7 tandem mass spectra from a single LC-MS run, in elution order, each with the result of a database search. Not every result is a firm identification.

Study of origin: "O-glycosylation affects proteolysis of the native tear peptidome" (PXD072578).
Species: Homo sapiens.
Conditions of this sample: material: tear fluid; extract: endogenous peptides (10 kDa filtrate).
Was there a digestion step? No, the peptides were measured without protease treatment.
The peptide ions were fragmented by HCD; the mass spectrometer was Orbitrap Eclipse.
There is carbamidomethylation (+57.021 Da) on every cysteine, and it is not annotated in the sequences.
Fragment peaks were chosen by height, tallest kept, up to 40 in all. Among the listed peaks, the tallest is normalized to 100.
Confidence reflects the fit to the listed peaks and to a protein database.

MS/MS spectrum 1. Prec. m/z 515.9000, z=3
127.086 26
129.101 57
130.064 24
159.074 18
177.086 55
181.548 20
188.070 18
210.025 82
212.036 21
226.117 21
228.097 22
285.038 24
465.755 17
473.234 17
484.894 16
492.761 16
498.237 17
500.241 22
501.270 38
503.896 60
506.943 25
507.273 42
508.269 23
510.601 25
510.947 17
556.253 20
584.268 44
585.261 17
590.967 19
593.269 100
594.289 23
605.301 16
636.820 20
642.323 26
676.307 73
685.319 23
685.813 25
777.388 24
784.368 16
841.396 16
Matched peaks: 177.086: y2 +TG, 473.234: b4, 784.368: b7 +SSH, 841.396: b8 +G, 593.269: b11²⁺ +WTG, 685.319: b13²⁺ +PS, 159.074: y2-H2O, 556.253: b10-NH3²⁺, 584.268: b11-H2O²⁺, 676.307: b13-H2O²⁺
Leading candidate: KQSESSHGWTGPSTG 0.90
Bond coverage: 5 of 14; Residues the ladder does not order: K1-E4, S5-H7, W9-G11, P12-S13, T14-G15

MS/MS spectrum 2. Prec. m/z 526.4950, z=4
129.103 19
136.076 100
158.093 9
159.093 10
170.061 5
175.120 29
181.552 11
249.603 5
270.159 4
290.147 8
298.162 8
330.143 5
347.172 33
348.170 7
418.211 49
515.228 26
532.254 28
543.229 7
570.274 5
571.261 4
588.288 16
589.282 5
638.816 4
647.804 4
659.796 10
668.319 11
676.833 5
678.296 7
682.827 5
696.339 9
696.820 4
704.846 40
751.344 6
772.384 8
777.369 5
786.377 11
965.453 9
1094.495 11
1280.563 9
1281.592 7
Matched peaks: 175.120: y1 +R, 290.147: y2 +D, 347.172: y3 +G, 418.211: y4 +A, 532.254: y5 +N, 348.170: y6²⁺ +Y, 676.833: y12²⁺, 158.093: b2²⁺ +KW, 588.288: b5 +ESG, 751.344: b6 +Y, 647.804: b11²⁺, 704.846: b12²⁺ +N, 786.377: b13²⁺ +Y, 330.143: y3-NH3, 515.228: y5-NH3, 678.296: y6-NH3, 668.319: y12-NH3²⁺, 298.162: b2-NH3, 570.274: b5-H2O, 571.261: b5-NH3, 638.816: b11-H2O²⁺, 696.339: b12-NH3²⁺, 777.369: b13-H2O²⁺, 136.076: imm(Y), 159.093: imm(W)
Leading candidate: KWESGYNTRATNYNAGDR 0.99
Bond coverage: 10 of 17; Residues the ladder does not order: K1-W2, E3-G5, N7-T11

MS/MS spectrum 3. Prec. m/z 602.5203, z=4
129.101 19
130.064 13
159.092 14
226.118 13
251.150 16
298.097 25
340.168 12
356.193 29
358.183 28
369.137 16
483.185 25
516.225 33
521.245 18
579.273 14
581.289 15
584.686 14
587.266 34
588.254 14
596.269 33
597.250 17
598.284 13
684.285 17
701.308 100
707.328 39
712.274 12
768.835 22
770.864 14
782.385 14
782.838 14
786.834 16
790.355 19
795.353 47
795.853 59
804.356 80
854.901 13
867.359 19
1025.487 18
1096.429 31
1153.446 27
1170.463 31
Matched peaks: 356.193: y3 +HLS, 516.225: y4 +C, 587.266: y5 +A, 701.308: y6 +N, 1025.487: y10, 770.864: y15²⁺, 358.183: b3 +NSR, 521.245: b4 +Y, 707.328: b5 +W, 867.359: b6 +C, 1096.429: b8 +ND, 1153.446: b9 +G, 768.835: b13²⁺, 804.356: b14²⁺ +A, 684.285: y6-NH3, 340.168: b3-H2O, 795.353: b14-H2O²⁺, 795.853: b14-NH3²⁺, 226.118: internal-PGA, 251.150: internal-HL, 298.097: internal-CH, 369.137: internal-ACH, 159.092: imm(W)
Leading candidate: NSRYWCNDGKTPGAVNACHLS 0.99
Bond coverage: 13 of 20; Residues the ladder does not order: N1-R3, N7-D8, K10-T11, P12-G13, H19-S21

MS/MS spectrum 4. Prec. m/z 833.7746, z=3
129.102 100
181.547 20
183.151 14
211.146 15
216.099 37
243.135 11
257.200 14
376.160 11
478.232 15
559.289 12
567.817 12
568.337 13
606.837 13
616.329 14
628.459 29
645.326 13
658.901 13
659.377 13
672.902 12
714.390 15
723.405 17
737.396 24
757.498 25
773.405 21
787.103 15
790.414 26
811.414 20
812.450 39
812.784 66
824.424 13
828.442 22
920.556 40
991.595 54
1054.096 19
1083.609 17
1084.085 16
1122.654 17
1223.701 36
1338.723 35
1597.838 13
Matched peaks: 628.459: y5, 757.498: y6 +E, 920.556: y7 +Y, 991.595: y8 +A, 1122.654: y9 +M, 1223.701: y10 +T, 1338.723: y11 +D, 1597.838: y13 +CV, 790.414: y13-H2O²⁺, 812.450: precursor-CH4SO³⁺, 376.160: internal-M[Oxidation]EV, 812.784: precursor-CH4SO³⁺ 13C
Leading candidate: AAKM[Oxidation]EVKKCVDTMAYEKRVLI 0.90
Bond coverage: 8 of 20; Residues the ladder does not order: A1-K8, C9-V10, K17-I21

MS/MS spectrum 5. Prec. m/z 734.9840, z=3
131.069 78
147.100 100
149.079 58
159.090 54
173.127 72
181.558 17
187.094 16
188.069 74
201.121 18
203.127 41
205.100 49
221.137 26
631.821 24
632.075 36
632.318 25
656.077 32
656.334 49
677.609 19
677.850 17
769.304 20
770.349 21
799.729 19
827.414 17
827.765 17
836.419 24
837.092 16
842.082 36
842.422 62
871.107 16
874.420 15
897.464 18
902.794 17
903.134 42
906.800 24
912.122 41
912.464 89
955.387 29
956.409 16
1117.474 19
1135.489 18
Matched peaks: 769.304: y6, 955.387: y7 +W, 1135.489: b10, 1117.474: b10-H2O, 159.090: imm(W)
Leading candidate: GLMMHTVYDSIWCNM[Oxidation]KSN 0.60; or anything else 0.40

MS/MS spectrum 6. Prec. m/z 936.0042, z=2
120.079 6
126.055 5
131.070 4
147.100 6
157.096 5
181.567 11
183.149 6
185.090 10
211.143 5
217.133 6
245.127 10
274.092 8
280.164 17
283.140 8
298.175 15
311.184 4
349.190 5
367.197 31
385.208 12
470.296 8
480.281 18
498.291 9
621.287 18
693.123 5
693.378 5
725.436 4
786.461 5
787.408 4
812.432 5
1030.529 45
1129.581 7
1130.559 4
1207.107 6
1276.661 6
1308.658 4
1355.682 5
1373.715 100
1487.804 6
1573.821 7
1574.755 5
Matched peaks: 621.287: y6, 1030.529: y10, 1129.581: y11 +V, 1276.661: y12 +F, 1373.715: y13 +P, 1573.821: y15 +SL, 787.408: y15²⁺, 185.090: b2 +SP, 298.175: b3 +L, 385.208: b4 +S, 498.291: b5 +L, 1355.682: y13-H2O, 280.164: b3-H2O, 367.197: b4-H2O, 480.281: b5-H2O, 157.096: a2, 470.296: a5, 183.149: internal-PL-CO, 211.143: internal-PL, 217.133: internal-PF-CO, 245.127: internal-PF, 120.079: imm(F)
Leading candidate: SPLSLPFVPGRVPPSSFS 0.90
Bond coverage: 8 of 17; Residues the ladder does not order: S1-P2, P9-V12, P13-S18

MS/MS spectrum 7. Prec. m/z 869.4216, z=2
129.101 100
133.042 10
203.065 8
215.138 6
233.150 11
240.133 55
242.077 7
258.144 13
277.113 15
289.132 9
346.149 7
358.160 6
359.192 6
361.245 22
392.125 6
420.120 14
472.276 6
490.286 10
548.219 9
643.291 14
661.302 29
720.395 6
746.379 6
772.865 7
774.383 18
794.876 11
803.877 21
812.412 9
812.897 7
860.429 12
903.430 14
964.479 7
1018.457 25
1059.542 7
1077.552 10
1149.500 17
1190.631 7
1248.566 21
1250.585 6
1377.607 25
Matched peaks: 233.150: y2 +TI, 361.245: y3 +K, 490.286: y4 +E, 720.395: y6 +MV, 964.479: y8 +ED, 1077.552: y9 +L, 1190.631: y10 +L, 203.065: b2 +DS, 420.120: b4 +GC, 548.219: b5 +K, 661.302: b6 +L, 774.383: b7 +L, 903.430: b8 +E, 1018.457: b9 +D, 1149.500: b10 +M, 1248.566: b11 +V, 1377.607: b12 +E, 803.877: b14²⁺ +KT, 215.138: y2-H2O, 472.276: y4-H2O, 1059.542: y9-H2O, 242.077: b3-H2O, 643.291: b6-H2O, 794.876: b14-H2O²⁺, 392.125: a4, 860.429: precursor-H2O²⁺, 240.133: internal-EK-H2O, 258.144: internal-EK, 289.132: internal-CK, 358.160: internal-LED, 359.192: internal-EKT, 133.042: imm(C(cam))
Leading candidate: DSGCKLLEDMVEKTI 0.99
Bond coverage: 12 of 14; Residues the ladder does not order: D1-S2, G3-C4